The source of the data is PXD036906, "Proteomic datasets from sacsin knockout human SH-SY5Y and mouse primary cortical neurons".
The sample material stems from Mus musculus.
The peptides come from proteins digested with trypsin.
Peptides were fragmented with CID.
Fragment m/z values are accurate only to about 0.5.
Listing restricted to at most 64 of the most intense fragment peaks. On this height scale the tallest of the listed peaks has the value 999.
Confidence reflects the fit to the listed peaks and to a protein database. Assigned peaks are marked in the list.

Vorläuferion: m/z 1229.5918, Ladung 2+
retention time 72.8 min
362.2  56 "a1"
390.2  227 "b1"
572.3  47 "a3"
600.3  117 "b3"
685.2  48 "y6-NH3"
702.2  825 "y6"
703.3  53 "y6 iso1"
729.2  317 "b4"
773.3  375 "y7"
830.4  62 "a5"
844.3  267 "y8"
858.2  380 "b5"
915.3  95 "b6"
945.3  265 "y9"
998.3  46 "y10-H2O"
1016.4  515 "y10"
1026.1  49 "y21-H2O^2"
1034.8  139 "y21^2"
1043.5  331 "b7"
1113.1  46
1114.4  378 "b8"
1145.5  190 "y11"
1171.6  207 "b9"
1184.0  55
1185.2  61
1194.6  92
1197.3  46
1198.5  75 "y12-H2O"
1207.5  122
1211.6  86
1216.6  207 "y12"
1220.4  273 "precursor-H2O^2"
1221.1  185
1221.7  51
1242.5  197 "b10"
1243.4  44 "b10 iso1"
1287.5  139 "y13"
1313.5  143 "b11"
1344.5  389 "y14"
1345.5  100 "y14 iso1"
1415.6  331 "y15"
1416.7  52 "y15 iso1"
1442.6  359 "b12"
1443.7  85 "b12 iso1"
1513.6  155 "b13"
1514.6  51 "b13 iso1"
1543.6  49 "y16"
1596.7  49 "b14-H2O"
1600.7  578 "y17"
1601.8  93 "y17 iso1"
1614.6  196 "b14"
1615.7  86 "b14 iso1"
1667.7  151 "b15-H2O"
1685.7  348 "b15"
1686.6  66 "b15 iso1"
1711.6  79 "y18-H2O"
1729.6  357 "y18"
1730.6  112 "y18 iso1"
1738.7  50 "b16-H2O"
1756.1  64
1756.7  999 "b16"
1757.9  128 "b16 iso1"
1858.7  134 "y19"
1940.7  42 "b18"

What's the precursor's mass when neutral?
Applying (m/z − 1.00728) × 2 yields 2457.169 Da.

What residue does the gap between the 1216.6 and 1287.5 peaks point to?
Taking the difference yields 70.9, in agreement with alanine (A), residue mass 71.0.

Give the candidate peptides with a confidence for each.
[TMT6plex]-C[Carbamidomethyl]PLEEGQAGAAEATAAPSVEDR (near certain, 99%)

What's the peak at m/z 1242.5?
What appears at m/z 1242.5 is b10, namely the first 10 residues (CPLEEGQAGA), charge 1+.

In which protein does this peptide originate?
G-protein-signaling modulator 1 (Gpsm1, Q6IR34), residues 513 to 534.

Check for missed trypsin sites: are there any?
No, none.